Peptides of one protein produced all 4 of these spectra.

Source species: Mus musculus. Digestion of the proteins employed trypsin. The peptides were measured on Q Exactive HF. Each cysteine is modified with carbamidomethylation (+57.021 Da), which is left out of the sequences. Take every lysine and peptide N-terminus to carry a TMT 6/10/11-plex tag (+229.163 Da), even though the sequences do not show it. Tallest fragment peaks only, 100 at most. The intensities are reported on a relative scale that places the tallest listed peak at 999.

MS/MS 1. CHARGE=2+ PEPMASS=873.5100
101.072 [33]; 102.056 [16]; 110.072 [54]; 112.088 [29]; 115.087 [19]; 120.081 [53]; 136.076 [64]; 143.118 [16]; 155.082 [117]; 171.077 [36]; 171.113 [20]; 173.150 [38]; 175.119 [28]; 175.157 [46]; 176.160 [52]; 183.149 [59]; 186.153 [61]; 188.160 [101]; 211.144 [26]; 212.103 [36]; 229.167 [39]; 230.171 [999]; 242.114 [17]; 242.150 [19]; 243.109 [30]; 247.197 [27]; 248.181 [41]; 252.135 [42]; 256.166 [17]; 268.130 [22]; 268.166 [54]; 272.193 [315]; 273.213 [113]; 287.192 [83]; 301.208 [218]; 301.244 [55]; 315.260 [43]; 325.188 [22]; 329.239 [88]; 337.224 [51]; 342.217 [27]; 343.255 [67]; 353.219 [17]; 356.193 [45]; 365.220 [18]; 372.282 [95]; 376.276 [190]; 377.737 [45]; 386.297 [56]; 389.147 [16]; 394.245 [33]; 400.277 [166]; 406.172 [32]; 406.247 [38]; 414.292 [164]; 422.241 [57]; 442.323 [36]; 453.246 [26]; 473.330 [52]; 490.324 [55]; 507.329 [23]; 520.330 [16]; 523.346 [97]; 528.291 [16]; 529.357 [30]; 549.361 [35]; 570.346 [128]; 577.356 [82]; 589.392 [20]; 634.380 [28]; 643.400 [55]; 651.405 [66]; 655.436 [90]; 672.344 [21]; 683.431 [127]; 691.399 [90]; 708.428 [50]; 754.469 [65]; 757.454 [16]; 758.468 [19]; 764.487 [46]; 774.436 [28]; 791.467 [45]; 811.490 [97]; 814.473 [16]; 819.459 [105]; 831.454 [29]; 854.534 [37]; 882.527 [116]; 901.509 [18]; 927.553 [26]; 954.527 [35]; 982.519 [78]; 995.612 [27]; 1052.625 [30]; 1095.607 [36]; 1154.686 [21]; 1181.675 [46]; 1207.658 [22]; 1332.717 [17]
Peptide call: ALYNQYLQFK
Confidence: very strong
Marked peaks:
230.171,cleaved tag
301.208,b1
376.276,y1
414.292,b2
273.213,a1
819.459,b5
523.346,y2
691.399,b4
577.356,b3
982.519,b6
651.405,y3
136.076,Imm-Y
386.297,a2
120.081,Imm-F
764.487,y4
791.467,a5
1095.607,b7
954.527,a6
549.361,a3
101.072,Imm-Q
406.172,int(YNQ)
634.380,y3-NH3
927.553,y5
1332.717,y8

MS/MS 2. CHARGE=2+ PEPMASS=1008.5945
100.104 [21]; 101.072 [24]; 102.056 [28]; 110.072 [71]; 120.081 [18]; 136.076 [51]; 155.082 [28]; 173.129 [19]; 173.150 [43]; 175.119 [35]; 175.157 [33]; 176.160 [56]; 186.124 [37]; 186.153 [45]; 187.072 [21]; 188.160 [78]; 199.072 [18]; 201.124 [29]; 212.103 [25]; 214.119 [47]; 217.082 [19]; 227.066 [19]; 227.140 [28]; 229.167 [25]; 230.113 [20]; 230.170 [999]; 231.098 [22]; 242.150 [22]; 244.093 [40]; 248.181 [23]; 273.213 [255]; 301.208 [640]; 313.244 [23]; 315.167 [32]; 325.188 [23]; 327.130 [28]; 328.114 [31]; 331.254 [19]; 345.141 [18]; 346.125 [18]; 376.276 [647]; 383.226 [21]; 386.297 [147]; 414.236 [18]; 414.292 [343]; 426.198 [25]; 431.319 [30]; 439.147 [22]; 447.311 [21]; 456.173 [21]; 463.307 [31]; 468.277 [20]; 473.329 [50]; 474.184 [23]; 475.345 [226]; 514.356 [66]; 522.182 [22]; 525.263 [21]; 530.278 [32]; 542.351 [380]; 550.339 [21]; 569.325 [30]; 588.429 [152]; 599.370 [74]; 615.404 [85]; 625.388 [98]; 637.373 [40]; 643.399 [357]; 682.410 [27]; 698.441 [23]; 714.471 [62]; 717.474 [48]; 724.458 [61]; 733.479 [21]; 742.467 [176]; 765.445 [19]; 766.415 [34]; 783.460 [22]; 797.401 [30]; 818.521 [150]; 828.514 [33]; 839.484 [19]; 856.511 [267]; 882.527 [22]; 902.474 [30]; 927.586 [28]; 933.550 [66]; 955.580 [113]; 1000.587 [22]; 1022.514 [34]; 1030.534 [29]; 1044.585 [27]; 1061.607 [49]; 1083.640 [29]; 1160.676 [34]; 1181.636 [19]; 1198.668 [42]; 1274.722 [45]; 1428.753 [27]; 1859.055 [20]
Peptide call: AIQTVNVQDTELVK
Confidence: very strong
Marked peaks:
230.170,cleaved tag
376.276,y1
301.208,b1
542.351,b3
643.399,b4
414.292,b2
856.511,b6
273.213,a1
475.345,y2
742.467,b5
588.429,y3
818.521,y5
386.297,a2
955.580,b7
625.388,b4-H2O
615.404,a4
933.550,y6
514.356,a3
714.471,a5
724.458,b5-H2O
1061.607,y7
717.474,y4
214.119,int(VN)
1274.722,y9
1198.668,b9
244.093,int(QD)
186.124,int(VN-CO)
1160.676,y8
828.514,a6
315.167,int(TVN)
328.114,int(DTE-H2O)
201.124,int(TV)
1083.640,b8
927.586,a7
102.056,Imm-E
327.130,int(QDT-H2O)
1428.753,b11
1044.585,y7-NH3
212.103,int(QT-H2O)
101.072,Imm-Q
474.184,int(QDTE)
242.150,int(IQ)
231.098,int(TE)
230.113,int(QT)
217.082,int(DT)
173.129,int(TV-CO)
1181.636,b9-NH3
839.484,b6-NH3
346.125,int(DTE)
199.072,int(DT-H2O)
414.236,int(TVNV)
345.141,int(QDT)

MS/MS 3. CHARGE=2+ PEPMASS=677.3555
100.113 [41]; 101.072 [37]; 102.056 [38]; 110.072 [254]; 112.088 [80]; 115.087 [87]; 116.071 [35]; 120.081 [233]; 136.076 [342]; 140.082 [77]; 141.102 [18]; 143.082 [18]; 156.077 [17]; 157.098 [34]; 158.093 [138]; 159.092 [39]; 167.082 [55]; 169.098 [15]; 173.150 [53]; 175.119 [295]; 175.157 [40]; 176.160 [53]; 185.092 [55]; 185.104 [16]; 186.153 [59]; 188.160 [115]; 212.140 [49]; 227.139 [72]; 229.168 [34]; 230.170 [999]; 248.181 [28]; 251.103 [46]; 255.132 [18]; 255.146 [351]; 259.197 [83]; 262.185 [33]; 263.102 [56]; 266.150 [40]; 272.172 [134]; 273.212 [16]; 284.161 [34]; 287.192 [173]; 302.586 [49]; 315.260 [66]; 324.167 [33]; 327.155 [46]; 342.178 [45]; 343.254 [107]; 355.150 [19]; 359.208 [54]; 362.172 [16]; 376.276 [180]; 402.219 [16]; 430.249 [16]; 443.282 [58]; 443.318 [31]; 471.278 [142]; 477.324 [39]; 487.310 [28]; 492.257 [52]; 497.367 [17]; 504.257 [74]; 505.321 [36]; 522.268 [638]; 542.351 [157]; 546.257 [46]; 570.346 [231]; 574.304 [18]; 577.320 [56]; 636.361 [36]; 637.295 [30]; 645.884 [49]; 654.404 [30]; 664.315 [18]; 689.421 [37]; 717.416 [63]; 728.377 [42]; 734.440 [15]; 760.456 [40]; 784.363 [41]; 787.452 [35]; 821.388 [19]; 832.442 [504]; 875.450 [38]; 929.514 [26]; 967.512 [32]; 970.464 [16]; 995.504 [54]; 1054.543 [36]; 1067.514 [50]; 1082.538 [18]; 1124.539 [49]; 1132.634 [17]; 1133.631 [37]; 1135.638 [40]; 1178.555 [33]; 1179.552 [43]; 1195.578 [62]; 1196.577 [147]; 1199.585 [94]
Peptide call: GPSVFDYSPR
Confidence: very strong
Marked peaks:
230.170,cleaved tag
522.268,y4
832.442,b6
255.146,y2-NH3
136.076,Imm-Y
175.119,y1
120.081,Imm-F
570.346,b4
287.192,b1
542.351,a4
471.278,b3
158.093,y1-NH3
272.172,y2
259.197,a1
112.088,Imm-R-NH3
504.257,y4-H2O
717.416,b5
443.282,a3
263.102,int(FD)
185.092,int(PS)
167.082,int(PS-H2O)
995.504,b7
359.208,y3
1067.514,y9
251.103,int(YS)
546.257,int(PSVFD)
342.178,y3-NH3
784.363,y6
266.150,int(PSV-H2O)
689.421,a5
1054.543,a8
284.161,int(PSV)
157.098,int(PS-CO)
967.512,a7
637.295,y5
1082.538,b8
970.464,y8
362.172,int(VFD)

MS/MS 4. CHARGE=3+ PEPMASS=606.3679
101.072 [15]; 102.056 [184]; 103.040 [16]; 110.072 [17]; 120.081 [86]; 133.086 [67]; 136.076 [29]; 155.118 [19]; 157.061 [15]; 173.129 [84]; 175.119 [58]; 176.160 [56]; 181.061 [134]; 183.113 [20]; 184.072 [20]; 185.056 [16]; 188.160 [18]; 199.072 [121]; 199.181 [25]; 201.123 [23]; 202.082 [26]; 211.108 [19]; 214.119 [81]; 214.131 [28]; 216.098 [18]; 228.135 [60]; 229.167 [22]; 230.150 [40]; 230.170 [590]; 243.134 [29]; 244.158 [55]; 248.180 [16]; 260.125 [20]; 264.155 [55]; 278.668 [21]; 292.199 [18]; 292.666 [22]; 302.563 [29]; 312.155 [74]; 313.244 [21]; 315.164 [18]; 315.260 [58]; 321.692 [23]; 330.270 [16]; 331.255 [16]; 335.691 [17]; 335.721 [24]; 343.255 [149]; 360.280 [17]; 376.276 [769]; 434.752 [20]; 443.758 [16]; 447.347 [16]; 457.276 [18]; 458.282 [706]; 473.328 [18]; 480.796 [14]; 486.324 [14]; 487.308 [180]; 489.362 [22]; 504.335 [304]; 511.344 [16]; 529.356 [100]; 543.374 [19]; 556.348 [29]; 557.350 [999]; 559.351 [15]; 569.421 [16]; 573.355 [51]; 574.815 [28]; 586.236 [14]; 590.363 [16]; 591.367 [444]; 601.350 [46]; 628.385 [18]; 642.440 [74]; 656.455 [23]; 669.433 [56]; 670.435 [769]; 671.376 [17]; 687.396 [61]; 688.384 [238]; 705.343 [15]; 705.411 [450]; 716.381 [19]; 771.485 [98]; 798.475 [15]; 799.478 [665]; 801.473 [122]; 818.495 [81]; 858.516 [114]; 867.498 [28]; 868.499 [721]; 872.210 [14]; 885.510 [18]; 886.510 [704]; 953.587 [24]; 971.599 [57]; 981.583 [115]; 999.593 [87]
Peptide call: LDVLESLLNSQK
Confidence: very strong
Marked peaks:
557.350,b3
376.276,y1
670.435,b4
868.499,b6-H2O
458.282,b2
886.510,b6
799.478,b5
230.170,cleaved tag
705.411,y4
591.367,y3
504.335,y2
688.384,y4-NH3
102.056,Imm-E
487.308,y2-NH3
343.255,b1
801.473,y5-NH3
981.583,b7-H2O
858.516,a6
529.356,a3
771.485,a5
999.593,b7
173.129,int(SL-CO)
818.495,y5
642.440,a4
687.396,y4-H2O
228.135,int(LN)
315.260,a1
971.599,a7
244.158,y2-NH3(2+)
573.355,y3-H2O
243.134,int(LE)
202.082,int(NS)
201.123,int(SL)
184.072,int(NS-H2O)
183.113,int(SL-H2O)
315.164,int(LNS)
216.098,int(SQ)
101.072,Imm-Q
486.324,y2-H2O

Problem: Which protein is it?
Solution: Dystonin (Dst, Q91ZU6).